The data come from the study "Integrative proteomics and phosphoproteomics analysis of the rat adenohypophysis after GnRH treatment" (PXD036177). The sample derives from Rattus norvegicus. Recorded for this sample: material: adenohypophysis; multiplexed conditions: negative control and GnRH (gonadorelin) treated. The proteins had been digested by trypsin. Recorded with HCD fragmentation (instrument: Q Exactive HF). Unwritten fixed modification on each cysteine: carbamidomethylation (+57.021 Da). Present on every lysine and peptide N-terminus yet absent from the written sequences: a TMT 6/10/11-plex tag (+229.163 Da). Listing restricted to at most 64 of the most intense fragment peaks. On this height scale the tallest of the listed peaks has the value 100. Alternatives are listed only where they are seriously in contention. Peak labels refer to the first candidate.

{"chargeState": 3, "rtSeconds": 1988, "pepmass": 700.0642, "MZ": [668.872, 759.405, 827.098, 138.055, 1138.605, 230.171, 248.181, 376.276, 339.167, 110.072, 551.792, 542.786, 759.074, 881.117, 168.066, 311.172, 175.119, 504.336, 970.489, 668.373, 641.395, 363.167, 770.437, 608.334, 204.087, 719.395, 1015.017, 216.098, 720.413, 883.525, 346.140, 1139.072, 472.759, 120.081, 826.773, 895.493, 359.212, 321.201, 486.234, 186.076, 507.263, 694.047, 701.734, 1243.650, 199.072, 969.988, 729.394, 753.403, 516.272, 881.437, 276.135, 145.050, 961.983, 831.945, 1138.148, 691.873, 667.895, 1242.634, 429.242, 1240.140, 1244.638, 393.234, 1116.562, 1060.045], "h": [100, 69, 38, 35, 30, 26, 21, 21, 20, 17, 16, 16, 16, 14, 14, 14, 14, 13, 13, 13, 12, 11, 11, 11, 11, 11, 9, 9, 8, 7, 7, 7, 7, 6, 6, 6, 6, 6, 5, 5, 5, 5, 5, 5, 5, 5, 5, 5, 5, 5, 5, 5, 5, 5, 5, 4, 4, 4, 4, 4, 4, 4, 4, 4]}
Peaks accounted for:
- y1 +K, 376.276
- y2 +Q, 504.336
- y3 +H, 641.395
- y3++, 321.201
- y4 +E, 770.437
- y5 +I, 883.525
- b1 +E, 359.212
- b4 +TFL, 720.413
- b5++ +H, 429.242
- b6++ +S, 472.759
- b7++ +S, 516.272
- b8++ +A, 551.792
- b9++ +L, 608.334
- b11++ +IE, 729.394
- y4-NH3, 753.403
- b7-H2O++, 507.263
- b8-H2O++, 542.786
- imm. H, 110.072
- imm. F, 120.081
- tag ion, 230.171
Candidates: {"ETFLHSSALIEHQK": "confident, 99%"}
Bonds covered: 11 of 13
From protein: Paternally-expressed gene 3 protein (Peg3, A0A8I5Y6D0)
Protein positions: 524-537
Protein's organism: Rattus norvegicus
Precursor neutral mass: 2097.171 Da